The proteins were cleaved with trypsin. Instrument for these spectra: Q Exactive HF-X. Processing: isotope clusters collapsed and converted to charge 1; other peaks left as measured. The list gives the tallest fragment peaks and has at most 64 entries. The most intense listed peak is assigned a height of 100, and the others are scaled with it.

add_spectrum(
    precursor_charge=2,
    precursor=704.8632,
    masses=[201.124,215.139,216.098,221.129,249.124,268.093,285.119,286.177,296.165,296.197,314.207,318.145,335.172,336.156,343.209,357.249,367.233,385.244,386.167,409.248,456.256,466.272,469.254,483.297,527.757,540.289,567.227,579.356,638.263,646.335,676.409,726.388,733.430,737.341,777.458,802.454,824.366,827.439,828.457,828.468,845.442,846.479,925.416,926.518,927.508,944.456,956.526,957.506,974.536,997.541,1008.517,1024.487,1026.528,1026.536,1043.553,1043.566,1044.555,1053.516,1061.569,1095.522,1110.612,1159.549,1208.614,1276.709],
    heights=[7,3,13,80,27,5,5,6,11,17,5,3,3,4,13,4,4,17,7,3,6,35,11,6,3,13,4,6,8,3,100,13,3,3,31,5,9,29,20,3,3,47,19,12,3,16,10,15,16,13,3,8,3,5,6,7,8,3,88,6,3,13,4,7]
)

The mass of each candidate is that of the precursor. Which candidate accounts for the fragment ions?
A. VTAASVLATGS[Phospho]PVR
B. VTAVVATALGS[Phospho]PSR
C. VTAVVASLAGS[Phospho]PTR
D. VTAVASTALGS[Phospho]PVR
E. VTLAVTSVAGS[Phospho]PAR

VTLAVTSVAGS[Phospho]PAR, choice E. Matched b and y ions: 2 for A, 2 for B, 2 for C, 2 for D and 12 for E.

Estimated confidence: 99%
Marked peaks: 201.124 [b2], 286.177 [TLA internal], 296.197 [b3-H2O], 314.207 [b3], 343.209 [y3], 357.249 [a4], 367.233 [b4-H2O], 385.244 [b4], 469.254 [y5-H3PO4], 540.289 [y6-H3PO4], 567.227 [y5], 638.263 [y6], 726.388 [y8-H3PO4], 737.341 [y7], 824.366 [y8], 827.439 [y9-H3PO4], 925.416 [y9], 926.518 [y10-H3PO4], 997.541 [y11-H3PO4], 1024.487 [y10], 1095.522 [y11], 1110.612 [y12-H3PO4], 1208.614 [y12]